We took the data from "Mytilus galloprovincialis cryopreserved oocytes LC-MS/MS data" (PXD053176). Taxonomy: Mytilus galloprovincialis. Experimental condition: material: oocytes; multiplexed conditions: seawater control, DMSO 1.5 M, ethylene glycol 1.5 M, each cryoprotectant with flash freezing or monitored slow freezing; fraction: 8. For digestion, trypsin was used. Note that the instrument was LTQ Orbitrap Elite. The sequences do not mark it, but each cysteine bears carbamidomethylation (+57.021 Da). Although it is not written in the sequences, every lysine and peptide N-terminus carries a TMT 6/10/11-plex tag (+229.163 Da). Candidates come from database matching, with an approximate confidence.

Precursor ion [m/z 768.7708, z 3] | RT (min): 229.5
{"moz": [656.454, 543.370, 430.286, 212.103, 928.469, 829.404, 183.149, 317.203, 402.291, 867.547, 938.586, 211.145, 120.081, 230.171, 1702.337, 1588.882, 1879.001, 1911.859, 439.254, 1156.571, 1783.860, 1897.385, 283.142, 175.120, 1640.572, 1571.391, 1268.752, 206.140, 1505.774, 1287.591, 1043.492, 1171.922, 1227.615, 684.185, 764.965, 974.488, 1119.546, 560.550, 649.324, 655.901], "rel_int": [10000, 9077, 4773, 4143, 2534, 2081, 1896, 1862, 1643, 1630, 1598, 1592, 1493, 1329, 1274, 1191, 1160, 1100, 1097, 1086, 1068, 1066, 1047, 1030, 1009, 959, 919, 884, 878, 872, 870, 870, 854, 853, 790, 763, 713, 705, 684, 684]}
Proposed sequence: SIIIPNAPLLDVMFTQFR
Confidence: 99%
Lower-ranked matches: n/a
Mods: only the fixed ones | Matched intensity: 72% | Bond coverage: 11 of 17 | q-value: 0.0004 | Precursor neutral mass: 2303.291 Da | Order not shown by the fragments: P5-N6, P8-L9, M13-F17
Peak identities:
  656.454 b4
  543.370 b3
  430.286 b2
  212.103 int PN
  928.469 y7
  829.404 y6
  183.149 int IP-CO
  317.203 b1
  402.291 a2
  867.547 b6
  938.586 b7
  211.145 int IP
  120.081 immonium F
  230.171 cleaved tag
  439.254 int PLLD
  1156.571 y9
  283.142 int PNA
  175.120 y1
  1043.492 y8